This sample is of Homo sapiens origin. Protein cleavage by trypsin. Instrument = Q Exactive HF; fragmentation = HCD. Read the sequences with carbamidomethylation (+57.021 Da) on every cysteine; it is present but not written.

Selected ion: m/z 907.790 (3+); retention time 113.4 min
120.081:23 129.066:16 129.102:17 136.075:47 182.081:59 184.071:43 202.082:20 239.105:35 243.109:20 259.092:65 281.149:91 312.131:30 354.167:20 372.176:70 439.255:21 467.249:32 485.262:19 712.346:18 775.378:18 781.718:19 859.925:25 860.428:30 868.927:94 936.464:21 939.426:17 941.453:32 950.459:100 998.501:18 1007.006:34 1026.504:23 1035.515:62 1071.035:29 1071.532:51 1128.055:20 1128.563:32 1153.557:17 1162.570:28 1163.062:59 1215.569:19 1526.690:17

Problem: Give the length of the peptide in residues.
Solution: It has 24 residues.

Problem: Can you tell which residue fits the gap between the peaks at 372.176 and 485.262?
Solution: The peaks are 113.086 apart, matching leucine or isoleucine (L/I) with residue mass 113.084.

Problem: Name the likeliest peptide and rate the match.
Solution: EELIANKPEFDHLAEYLGANSVVY
Probability correct: 90%

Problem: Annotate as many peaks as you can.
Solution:
- y1+ +Y, 182.08
- y2+ +V, 281.15
- y4+ +SV, 467.25
- y18++, 1026.50
- b2+ +EE, 259.09
- b3+ +L, 372.18
- b4+ +I, 485.26
- b12++, 712.35
- b15++ +LAE, 868.93
- b16++ +Y, 950.46
- b17++ +L, 1007.01
- b18++ +G, 1035.52
- b19++ +A, 1071.04
- b20++ +N, 1128.06
- b3-H2O+, 354.17
- b15-H2O++, 859.93
- b16-H2O++, 941.45
- b21-H2O++, 1162.57
- b21-NH3++, 1163.06
- GA internal, 129.07
- NS-H2O internal, 184.07
- NS internal, 202.08
- GAN internal, 243.11
- immonium F, 120.08
- immonium Y, 136.08
- b15-H2O++ M+1, 860.43
- b19++ M+1, 1071.53
- b20++ M+1, 1128.56

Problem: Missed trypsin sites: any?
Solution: No site was missed.

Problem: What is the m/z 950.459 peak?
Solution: m/z: 950.459 | Ion: b16++ | Description: the first 16 residues (EELIANKPEFDHLAEY), charge 2+

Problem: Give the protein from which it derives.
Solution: Amidophosphoribosyltransferase (PPAT, Q06203), residues 436 to 459.